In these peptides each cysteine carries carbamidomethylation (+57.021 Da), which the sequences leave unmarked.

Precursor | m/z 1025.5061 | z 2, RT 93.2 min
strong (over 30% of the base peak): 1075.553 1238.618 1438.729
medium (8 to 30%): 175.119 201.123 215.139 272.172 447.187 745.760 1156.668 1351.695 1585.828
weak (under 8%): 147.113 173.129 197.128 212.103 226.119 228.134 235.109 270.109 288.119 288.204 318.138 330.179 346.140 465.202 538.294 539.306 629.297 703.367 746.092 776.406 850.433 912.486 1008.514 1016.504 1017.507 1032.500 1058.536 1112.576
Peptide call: FSETFSLYPQFMFHLR, 99%
PTMs: none | Monoisotopic mass: 2048.9819 Da | Matched intensity: 67% | Organism: Homo sapiens
Peaks accounted for: y1 +R 175.12, y2 +L 288.20, y5 +MFH 703.37, y6 +F 850.43, y8 +PQ 1075.55, y9 +Y 1238.62, y10 +L 1351.70, y11 +S 1438.73, y12 +F 1585.83, b2 +FS 235.11, b4 +ET 465.20, y8-NH3 1058.54, b3-H2O 346.14, b4-H2O 447.19, precursor-H2O²⁺ 1016.50, SL-CO internal 173.13, SL internal 201.12, PQ internal 226.12

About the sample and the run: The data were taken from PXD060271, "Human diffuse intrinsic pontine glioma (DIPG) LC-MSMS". Sample from Homo sapiens. Recorded for this sample: material: cells; extract: anti-Flag immunoprecipitation. Digestion of the proteins employed trypsin. Instrument used: Q Exactive HF. Fragmentation used: HCD.